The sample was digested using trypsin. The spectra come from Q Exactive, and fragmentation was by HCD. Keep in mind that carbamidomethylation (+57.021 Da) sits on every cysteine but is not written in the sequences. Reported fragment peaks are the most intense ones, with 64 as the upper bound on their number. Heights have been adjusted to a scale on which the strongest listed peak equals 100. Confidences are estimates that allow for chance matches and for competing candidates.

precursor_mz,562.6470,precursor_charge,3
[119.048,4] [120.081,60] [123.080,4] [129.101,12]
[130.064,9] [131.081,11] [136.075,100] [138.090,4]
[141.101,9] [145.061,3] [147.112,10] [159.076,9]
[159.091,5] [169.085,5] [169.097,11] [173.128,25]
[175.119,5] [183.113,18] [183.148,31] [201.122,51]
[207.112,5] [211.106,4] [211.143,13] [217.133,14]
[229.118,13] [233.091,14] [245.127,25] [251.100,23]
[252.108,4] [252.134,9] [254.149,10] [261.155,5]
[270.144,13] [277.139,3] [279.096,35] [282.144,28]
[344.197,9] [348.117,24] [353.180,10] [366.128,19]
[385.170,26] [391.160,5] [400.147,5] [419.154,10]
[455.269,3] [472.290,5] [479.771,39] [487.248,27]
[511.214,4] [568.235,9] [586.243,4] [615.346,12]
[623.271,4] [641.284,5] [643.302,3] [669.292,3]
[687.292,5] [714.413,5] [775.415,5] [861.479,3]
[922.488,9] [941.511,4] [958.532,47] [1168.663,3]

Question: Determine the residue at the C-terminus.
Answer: Lysine, written K.

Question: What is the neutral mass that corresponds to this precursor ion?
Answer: Computed: 1684.919 Da. Method: (m/z − 1.00728) × 3.

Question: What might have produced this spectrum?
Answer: EVAAFPLPFVKPENK (99%)

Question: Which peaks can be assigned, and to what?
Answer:
147.112 → y1
261.155 → y2
131.081 → y2²⁺
487.248 → y4
615.346 → y5
714.413 → y6
861.479 → y7
958.532 → y8
479.771 → y8²⁺
1168.663 → y10
229.118 → b2
129.101 → y1-H2O
941.511 → y8-NH3
211.106 → b2-H2O
282.144 → b3-H2O
353.180 → b4-H2O
201.122 → a2
344.197 → internal PFV
472.290 → internal PFVK
120.081 → imm F

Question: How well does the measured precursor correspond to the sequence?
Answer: The theoretical m/z is 562.6469, which gives an error of +0.2 ppm.

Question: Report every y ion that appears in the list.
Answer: y1, y2, y4, y5, y6, y7, y8 and y10.

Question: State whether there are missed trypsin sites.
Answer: No.